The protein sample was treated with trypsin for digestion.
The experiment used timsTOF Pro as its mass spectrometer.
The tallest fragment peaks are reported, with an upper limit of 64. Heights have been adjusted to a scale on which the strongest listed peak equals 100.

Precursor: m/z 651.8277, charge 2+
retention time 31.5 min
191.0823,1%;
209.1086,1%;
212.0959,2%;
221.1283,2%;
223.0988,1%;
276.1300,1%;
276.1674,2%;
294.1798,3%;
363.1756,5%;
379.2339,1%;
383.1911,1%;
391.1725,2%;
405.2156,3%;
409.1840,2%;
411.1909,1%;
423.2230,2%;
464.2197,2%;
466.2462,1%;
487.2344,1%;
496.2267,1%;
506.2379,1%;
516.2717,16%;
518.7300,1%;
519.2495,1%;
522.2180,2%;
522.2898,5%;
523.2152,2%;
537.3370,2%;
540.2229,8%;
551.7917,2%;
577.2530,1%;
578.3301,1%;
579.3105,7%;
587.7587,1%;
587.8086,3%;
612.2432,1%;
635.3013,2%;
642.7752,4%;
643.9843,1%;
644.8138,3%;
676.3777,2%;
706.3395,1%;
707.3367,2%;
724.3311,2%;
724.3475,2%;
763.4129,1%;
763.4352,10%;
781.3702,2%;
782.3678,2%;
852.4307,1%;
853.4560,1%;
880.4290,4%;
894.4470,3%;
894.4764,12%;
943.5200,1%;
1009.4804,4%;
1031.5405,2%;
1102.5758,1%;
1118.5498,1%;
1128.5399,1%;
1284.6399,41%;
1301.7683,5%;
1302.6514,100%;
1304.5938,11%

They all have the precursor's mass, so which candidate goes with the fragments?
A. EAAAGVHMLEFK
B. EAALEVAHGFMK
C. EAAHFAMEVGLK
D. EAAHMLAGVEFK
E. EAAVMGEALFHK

Answer: D

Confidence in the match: 99%
Peak assignments: 294.1798 [y2], 391.1725 [b4-H2O], 405.2156 [y3-H2O], 409.1840 [b4], 423.2230 [y3], 516.2717 [y9 2+], 522.2180 [b5-H2O], 522.2898 [y4], 540.2229 [b5], 551.7917 [y10 2+], 579.3105 [y5], 635.3013 [b6-H2O], 706.3395 [b7-H2O], 724.3475 [b7], 763.4352 [y7], 781.3702 [b8], 880.4290 [b9], 894.4764 [y8], 1009.4804 [b10], 1031.5405 [y9], 1102.5758 [y10], 1302.6514 [precursor]